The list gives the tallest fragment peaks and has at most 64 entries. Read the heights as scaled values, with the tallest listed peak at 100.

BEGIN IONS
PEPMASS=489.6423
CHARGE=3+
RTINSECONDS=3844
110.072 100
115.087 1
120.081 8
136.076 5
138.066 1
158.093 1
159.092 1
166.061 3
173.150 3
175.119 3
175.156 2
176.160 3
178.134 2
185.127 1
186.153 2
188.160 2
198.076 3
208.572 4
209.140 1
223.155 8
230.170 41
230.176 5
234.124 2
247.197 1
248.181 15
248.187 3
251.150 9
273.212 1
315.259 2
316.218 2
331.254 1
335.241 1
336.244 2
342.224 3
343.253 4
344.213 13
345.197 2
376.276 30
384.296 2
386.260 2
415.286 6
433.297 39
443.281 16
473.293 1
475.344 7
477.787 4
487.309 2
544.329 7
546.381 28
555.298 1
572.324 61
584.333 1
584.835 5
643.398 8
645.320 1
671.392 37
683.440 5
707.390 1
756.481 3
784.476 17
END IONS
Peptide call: (tmt)-NVEVLHLGK(tmt)
Reliability: near certain, 99%
Molecular formula: C61[13C]8H117N15[15N]2O17
Precursor error: +1.9 ppm
Share of listed intensity explained: 80%
Bonds covered: 8 of 8
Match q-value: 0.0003
Taxon: Homo sapiens
Observed mass: 1465.905 Da
Peak annotations: y1 at 376.276, y2 at 433.297, y3 at 546.381, y4 at 683.440, y4 2+ at 342.224, b1 at 344.213, b2 at 443.281, b3 at 572.324, b4 at 671.392, b5 at 784.476, b3-NH3 at 555.298, a1 at 316.218, a2 at 415.286, a3 at 544.329, a4 at 643.398, a5 at 756.481, int. LH-CO at 223.155, int. LH at 251.150, imm. H at 110.072, whole tag at 230.170

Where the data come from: Sampled organism(s): Homo sapiens. The sample: run type: fraction series; material: cells; fraction: 6. Digestion enzyme: trypsin. MS/MS on Q Exactive HF, fragmentation by HCD.